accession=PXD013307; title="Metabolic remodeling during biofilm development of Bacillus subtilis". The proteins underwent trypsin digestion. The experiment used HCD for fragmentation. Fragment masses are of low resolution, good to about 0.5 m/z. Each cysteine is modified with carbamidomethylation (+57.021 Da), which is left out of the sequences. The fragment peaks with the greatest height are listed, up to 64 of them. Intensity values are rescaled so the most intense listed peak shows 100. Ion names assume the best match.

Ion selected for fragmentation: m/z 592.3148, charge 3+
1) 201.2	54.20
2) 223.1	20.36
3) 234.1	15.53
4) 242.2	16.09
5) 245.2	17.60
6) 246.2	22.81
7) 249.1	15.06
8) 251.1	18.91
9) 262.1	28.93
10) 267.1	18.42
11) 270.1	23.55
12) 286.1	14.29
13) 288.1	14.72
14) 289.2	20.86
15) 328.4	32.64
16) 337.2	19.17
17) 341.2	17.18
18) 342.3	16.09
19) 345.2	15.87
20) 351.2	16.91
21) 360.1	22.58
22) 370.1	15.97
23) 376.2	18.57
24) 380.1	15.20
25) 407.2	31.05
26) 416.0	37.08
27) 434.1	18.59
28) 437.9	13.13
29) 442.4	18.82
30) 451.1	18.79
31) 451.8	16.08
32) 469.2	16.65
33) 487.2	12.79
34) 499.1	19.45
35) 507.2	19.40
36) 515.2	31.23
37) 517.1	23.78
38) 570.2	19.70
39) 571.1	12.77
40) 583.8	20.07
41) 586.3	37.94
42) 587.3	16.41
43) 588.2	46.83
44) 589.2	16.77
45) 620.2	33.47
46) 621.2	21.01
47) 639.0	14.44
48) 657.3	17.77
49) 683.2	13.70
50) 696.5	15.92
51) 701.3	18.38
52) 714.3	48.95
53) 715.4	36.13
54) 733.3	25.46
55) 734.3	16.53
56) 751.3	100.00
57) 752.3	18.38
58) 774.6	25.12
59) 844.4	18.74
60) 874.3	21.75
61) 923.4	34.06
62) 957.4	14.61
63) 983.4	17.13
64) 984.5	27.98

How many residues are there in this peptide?
The peptide is 17 residues long.

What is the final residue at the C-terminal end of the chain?
The residue is lysine (K).

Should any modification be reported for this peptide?
No reportable modification.

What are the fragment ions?
y2 (246.2); y3 (345.2); b6++ (351.2); b3 (380.1); b7++ (416.0); y9++ (437.9); b8++ (451.1); b4-H2O (499.1); y5 (515.2); b4 (517.1); b5-H2O (570.2); y6 (586.3); y6 13C (587.3); b5 (588.2); b5 13C (589.2); y7 (657.3); b6 (701.3); y8 (714.3); y9 (874.3)

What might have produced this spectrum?
EHIHAIEACGAAGLVVK
Match confidence: near certain, 99%

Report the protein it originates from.
Pyridoxal 5'-phosphate synthase subunit PdxT (pdxT, P37528), residues 15 to 31.